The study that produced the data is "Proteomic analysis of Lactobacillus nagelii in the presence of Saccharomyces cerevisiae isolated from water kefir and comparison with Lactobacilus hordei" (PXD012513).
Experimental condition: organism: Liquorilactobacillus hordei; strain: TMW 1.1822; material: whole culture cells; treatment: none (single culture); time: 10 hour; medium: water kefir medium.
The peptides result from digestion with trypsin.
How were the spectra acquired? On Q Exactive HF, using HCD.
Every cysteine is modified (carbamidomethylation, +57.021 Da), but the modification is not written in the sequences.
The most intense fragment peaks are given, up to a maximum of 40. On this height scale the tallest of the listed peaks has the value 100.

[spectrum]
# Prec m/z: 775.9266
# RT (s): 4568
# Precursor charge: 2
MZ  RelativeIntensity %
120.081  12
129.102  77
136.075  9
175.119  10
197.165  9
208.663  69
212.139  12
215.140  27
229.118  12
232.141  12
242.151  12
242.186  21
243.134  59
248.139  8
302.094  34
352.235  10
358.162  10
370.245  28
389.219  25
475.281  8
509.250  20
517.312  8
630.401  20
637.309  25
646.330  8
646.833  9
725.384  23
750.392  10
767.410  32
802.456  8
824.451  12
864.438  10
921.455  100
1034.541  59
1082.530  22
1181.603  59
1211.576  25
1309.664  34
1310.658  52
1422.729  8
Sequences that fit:
1) KLQFLGNIQNYGR	99%
PTMs: none | Theoretical neutral mass: 1549.8365 Da | Precursor mass error: +1.4 ppm | Intensity explained: 53% | Bonds covered: 11 of 12 | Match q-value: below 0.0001 | Protein: NADPH-dependent 7-cyano-7-deazaguanine reductase (queF, A0A3S6QVR3) | Residues: 160-172 | Organism: Liquorilactobacillus hordei | Neutral mass: 1549.839 Da
Explained peaks: immonium F 120.081, immonium Y 136.075, y1 175.119, y2 232.141, internal LQ 242.151, b2 242.186, b3-H2O 352.235, b3 370.245, internal LQF 389.219, y4 509.250, b4 517.312, b5 630.401, y5 637.309, y11-NH3++ 646.833, y6 750.392, parent-NH3++ 767.410, y7 864.438, y8 921.455, y9 1034.541, y10 1181.603, y11 1309.664, y12 1422.729
Probable second peptide in the scan: LEVEEEVSYIQSK, charge 2, m/z 776.89; its peaks: b2 243.134, y6 725.384, y7 824.451, y10 1211.576, y11 1310.658